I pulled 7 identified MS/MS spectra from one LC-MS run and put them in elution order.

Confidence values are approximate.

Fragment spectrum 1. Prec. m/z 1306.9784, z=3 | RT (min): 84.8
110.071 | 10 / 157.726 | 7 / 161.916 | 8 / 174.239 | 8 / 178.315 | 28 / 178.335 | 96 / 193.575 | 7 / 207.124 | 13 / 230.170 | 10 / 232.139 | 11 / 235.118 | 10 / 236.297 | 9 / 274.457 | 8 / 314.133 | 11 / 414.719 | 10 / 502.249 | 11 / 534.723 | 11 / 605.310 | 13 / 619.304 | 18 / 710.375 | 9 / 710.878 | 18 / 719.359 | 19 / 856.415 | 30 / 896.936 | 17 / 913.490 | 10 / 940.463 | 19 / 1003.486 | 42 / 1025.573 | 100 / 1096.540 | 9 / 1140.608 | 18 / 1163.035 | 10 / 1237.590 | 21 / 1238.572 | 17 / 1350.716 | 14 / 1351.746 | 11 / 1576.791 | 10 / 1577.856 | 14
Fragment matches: {"y2 +GR": 232.139, "y10": 1025.573, "y11 +N[+0.9840]": 1140.608, "y13 +PL": 1350.716, "b4": 719.359, "b5 +H": 856.415, "b6 +F": 1003.486, "b6++": 502.249, "b8 +PH": 1237.590, "b8++": 619.304, "y22-NH3++": 1163.035, "b13-NH3++": 896.936, "b14-NH3++": 940.463, "b17-H2O++": 1096.540, "internal-PH-CO": 207.124, "internal-PH": 235.118, "internal-SPE": 314.133, "immonium H": 110.071, "tag ion": 230.170}
Best candidate: [+229.1629]-MTEQHFPHPIQSFSPESMPEPLN[+0.9840]GPINILGEGR via the M+2 peak, 90%

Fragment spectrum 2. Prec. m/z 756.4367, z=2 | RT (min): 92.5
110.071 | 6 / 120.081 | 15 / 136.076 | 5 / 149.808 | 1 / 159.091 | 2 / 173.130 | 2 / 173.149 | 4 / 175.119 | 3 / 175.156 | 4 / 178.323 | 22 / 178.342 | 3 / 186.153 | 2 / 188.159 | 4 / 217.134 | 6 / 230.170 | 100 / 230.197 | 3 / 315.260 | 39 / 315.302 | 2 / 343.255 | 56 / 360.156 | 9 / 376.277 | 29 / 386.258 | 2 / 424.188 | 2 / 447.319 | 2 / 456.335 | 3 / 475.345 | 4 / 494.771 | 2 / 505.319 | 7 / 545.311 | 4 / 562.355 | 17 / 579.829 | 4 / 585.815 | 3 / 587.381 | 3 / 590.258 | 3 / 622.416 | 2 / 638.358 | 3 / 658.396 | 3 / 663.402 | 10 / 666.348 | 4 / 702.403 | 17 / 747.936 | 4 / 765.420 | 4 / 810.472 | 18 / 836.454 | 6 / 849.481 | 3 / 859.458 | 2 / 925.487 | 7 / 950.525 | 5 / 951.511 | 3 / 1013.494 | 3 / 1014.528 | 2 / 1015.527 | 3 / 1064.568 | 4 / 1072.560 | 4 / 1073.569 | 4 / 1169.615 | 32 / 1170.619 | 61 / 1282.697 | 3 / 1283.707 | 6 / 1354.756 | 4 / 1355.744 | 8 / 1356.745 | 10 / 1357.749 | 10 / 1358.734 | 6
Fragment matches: {"y1 +K[+229.1629]": 376.277, "y2 +W": 562.355, "y3 +T": 663.402, "y4 +F": 810.472, "y5 +D": 925.487, "y6 +F": 1072.560, "y7 +P": 1169.615, "b1 +[+229.1629]-L": 343.255, "b3 +PF": 587.381, "b4 +D": 702.403, "b5 +F": 849.481, "b6 +T": 950.525, "a1": 315.260, "prec-NH3++": 747.936, "internal-PFD": 360.156, "immonium F": 120.081, "immonium W": 159.091, "tag ion": 230.170, "y6 13C": 1073.569}
Best candidate: [+229.1629]-LPFDFTWK[+229.1629], 99%

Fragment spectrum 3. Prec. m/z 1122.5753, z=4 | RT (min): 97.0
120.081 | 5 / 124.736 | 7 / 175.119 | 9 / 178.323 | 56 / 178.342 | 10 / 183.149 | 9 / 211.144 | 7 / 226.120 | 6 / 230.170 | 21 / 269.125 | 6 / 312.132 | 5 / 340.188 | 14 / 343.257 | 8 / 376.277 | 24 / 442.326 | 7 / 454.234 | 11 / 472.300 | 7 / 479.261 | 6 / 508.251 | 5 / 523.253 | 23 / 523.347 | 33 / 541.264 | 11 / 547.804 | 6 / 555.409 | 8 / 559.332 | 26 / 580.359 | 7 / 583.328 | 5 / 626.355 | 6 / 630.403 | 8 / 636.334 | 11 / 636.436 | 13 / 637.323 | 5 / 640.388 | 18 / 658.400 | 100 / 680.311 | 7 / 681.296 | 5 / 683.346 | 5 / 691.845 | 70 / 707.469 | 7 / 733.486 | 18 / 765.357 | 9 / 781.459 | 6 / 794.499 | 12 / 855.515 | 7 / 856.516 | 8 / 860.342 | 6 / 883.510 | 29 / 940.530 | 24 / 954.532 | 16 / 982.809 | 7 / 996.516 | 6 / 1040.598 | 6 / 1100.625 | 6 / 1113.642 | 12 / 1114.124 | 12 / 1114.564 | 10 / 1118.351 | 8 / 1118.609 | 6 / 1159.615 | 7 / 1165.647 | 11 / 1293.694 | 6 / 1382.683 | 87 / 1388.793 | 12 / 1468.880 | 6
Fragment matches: {"y1 +K[+229.1629]": 376.277, "y2 +F": 523.347, "y3 +L": 636.436, "y4 +A": 707.469, "y5 +S": 794.499, "y6 +C[+57.0215]": 954.532, "y7 +C[+57.0215]": 1114.564, "y10 +PGN": 1382.683, "y10++": 691.845, "b2 +[+229.1629]-EL": 472.300, "b3 +S": 559.332, "b4 +V": 658.400, "b6 +PQ": 883.510, "b7 +G": 940.530, "b10 +PGA": 1165.647, "b4-H2O": 640.388, "a4": 630.403, "a6": 855.515, "internal-PL-CO": 183.149, "internal-PL": 211.144, "internal-PQ": 226.120, "internal-PGN": 269.125, "internal-PLE": 340.188, "internal-PLEN": 454.234, "internal-PQGPGA": 508.251, "internal-PLENS": 541.264, "immonium F": 120.081, "tag ion": 230.170, "a6 13C": 856.516}
Best candidate: [+229.1629]-ELSVPQGPGAGAESTGEIINNTVPLENSIPGNC[+57.0215]C[+57.0215]SALFK[+229.1629] via the M+1 peak, 85%; something else, 15%

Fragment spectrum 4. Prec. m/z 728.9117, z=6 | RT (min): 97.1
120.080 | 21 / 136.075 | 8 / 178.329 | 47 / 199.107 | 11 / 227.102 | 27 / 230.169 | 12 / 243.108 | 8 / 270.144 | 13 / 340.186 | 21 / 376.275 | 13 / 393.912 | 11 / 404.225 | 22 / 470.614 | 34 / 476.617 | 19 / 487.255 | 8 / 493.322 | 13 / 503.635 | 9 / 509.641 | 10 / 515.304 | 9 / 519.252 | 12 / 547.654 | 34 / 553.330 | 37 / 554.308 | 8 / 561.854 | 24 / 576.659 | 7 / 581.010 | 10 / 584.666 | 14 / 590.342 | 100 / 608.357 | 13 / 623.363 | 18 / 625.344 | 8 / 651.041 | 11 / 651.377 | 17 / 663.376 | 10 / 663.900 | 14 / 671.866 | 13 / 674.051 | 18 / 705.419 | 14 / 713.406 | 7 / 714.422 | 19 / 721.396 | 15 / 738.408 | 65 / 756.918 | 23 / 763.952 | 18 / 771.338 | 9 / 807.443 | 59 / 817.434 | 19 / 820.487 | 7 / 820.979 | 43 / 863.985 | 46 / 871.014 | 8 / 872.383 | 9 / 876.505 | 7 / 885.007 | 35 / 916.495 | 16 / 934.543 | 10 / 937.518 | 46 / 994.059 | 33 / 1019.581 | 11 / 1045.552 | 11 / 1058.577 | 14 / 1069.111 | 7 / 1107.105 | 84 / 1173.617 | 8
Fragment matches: {"y4": 404.225, "y5 +D": 519.252, "y7 +HD": 771.338, "y8 +T": 872.383, "y10++ +K[+229.1629]L": 671.866, "y11++ +V": 721.396, "y12++ +A": 756.918, "y13++ +T": 807.443, "y14++ +L": 863.985, "y15++ +F": 937.518, "y15+++": 625.344, "y16++ +L": 994.059, "y17++ +E": 1058.577, "y18++ +P": 1107.105, "y18+++": 738.408, "b3 +[+229.1629]-LGD": 515.304, "b5++ +K[+229.1629]I": 493.322, "b6++ +H": 561.854, "b7+++ +G": 393.912, "b8++ +F": 663.900, "b9++ +T": 714.422, "b9+++": 476.617, "b10++ +V": 763.952, "b10+++": 509.641, "b11++ +N": 820.979, "b11+++": 547.654, "b12++ +Q": 885.007, "b12+++": 590.342, "b13++ +V": 934.543, "b13+++": 623.363, "b9-H2O++": 705.419, "b15-H2O++": 1019.581, "b16-H2O++": 1069.111, "internal-PE-CO": 199.107, "internal-PE": 227.102, "internal-NQ": 243.108, "internal-PEL": 340.186, "internal-PELF": 487.255, "immonium F": 120.080, "tag ion": 230.169}
Best candidate: [+229.1629]-LGDK[+229.1629]IHGFTVNQVTSVPELFLTAVK[+229.1629]LTHDDTGAR via the M+1 peak, 99%

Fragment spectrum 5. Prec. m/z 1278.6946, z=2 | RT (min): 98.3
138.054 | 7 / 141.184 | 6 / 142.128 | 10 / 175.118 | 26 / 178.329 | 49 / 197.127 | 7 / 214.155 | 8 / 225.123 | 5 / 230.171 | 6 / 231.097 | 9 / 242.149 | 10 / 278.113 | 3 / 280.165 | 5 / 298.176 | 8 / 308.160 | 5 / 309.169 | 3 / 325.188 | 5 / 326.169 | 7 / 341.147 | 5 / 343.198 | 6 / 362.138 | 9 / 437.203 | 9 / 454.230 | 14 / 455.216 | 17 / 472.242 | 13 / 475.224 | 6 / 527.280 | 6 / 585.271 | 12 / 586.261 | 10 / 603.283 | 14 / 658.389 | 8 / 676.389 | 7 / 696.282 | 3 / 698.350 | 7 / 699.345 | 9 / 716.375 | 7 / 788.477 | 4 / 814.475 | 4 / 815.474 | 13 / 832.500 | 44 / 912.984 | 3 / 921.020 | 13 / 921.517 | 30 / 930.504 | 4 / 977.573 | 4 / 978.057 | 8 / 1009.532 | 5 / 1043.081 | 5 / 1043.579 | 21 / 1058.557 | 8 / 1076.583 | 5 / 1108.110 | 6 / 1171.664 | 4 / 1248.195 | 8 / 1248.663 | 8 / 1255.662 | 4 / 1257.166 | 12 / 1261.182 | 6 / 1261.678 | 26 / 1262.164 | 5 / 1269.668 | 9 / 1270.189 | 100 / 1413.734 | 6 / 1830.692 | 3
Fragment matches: {"y1 +R": 175.118, "y7": 832.500, "y17++": 921.020, "y18++ +L": 977.573, "y19++ +M": 1043.081, "b2 +QL": 242.149, "b3 +T": 343.198, "b4 +E": 472.242, "b5 +M": 603.283, "b6 +L": 716.375, "y7-NH3": 815.474, "y8-NH3": 930.504, "y10-NH3": 1058.557, "y11-NH3": 1171.664, "y13-NH3": 1413.734, "b2-NH3": 225.123, "b3-H2O": 325.188, "b3-NH3": 326.169, "b4-H2O": 454.230, "b4-NH3": 455.216, "b5-H2O": 585.271, "b5-NH3": 586.261, "b6-H2O": 698.350, "b6-NH3": 699.345, "a2": 214.155, "prec-NH3++": 1270.189, "internal-TE": 231.097, "internal-LPS-H2O": 280.165, "internal-LPS": 298.176, "internal-TEM": 362.138, "internal-LTEM": 475.224}
Best candidate: QLTEMLPSILNQLGADSLTSLRR, 90%

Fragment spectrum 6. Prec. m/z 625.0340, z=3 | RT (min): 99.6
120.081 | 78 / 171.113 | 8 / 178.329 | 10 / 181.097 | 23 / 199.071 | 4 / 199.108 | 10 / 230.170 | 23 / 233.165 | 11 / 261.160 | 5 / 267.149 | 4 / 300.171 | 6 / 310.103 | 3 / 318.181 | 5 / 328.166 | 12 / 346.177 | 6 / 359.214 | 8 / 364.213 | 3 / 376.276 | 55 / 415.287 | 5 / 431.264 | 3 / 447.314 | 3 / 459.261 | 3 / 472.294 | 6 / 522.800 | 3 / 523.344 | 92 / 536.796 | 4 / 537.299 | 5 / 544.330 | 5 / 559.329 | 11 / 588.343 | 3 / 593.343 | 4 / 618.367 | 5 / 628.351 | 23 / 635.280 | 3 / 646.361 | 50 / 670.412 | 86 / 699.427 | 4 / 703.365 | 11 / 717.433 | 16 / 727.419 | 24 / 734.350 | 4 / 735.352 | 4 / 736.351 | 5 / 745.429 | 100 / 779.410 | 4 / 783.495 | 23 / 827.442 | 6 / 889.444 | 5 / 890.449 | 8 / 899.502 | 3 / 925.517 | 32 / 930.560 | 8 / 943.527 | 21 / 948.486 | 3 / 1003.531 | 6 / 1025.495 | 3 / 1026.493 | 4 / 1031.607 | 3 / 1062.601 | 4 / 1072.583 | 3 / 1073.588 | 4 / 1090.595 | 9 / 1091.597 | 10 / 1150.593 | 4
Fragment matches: {"y1 +K[+229.1629]": 376.276, "y2 +F": 523.344, "y3 +F": 670.412, "y4 +L": 783.495, "y5 +F": 930.560, "y6 +T": 1031.607, "b1 +[+229.1629]-E": 359.214, "b2 +I": 472.294, "b3 +S": 559.329, "b4 +S": 646.361, "b5 +V": 745.429, "b7 +PT": 943.527, "b8 +F": 1090.595, "b4-H2O": 628.351, "b5-H2O": 727.419, "b7-H2O": 925.517, "b8-H2O": 1072.583, "a4": 618.367, "a5": 717.433, "a8": 1062.601, "internal-PT-CO": 171.113, "internal-PT-H2O": 181.097, "internal-PT": 199.108, "internal-FL-CO": 233.165, "internal-FL": 261.160, "internal-PTF-H2O": 328.166, "internal-PTF": 346.177, "internal-PTFL": 459.261, "immonium F": 120.081, "tag ion": 230.170, "b8 13C": 1091.597}
Best candidate: [+229.1629]-EISSVPTFLFFK[+229.1629], 99%

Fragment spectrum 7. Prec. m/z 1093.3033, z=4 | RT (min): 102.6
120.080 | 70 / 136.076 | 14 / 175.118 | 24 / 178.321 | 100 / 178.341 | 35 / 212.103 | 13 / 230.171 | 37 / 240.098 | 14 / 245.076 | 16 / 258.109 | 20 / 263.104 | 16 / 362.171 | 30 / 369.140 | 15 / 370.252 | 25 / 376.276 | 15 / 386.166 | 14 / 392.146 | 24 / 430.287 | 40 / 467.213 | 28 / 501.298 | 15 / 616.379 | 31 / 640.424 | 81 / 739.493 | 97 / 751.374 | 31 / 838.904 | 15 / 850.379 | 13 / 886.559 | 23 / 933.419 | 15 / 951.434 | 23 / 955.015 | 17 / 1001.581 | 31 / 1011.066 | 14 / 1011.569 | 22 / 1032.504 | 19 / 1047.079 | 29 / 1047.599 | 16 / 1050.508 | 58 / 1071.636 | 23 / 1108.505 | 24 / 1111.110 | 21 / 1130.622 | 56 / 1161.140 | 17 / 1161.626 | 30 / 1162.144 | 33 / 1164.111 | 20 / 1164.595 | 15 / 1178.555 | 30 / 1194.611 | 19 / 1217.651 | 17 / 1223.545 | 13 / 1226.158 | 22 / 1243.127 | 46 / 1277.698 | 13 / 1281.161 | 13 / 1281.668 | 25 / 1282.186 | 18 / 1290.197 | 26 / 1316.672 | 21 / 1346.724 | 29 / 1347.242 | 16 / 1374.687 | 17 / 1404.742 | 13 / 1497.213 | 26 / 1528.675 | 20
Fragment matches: {"y1 +R": 175.118, "y6": 751.374, "y9 +QND": 1108.505, "y10 +D": 1223.545, "y13 +PAH": 1528.675, "y19++": 1164.111, "y21++ +GT": 1243.127, "y22++ +F": 1316.672, "y25++ +DMD": 1497.213, "b2 +[+229.1629]-SL": 430.287, "b4 +PI": 640.424, "b5 +V": 739.493, "b6 +F": 886.559, "b7 +D": 1001.581, "b8 +E": 1130.622, "b9 +F": 1277.698, "internal-VFD": 362.171, "internal-FDE": 392.146, "immonium F": 120.080, "immonium Y": 136.076, "tag ion": 230.171}
Best candidate: [+229.1629]-SLPIVFDEFVDMDFGTGAVK[+229.1629]ITPAHDQNDYEVGQR via the M+1 peak, 90%

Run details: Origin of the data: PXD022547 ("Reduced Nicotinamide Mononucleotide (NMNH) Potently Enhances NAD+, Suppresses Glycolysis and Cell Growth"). The sample was obtained from Homo sapiens. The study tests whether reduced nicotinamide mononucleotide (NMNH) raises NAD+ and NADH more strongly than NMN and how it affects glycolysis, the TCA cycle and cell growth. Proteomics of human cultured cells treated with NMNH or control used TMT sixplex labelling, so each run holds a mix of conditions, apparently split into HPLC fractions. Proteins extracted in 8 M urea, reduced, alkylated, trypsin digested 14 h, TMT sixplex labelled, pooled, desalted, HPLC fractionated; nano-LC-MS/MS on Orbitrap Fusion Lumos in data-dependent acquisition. Sample details: material: cultured cells. Digestion: trypsin. Mass spectrometer: Orbitrap Fusion Lumos. Fragmentation method: HCD.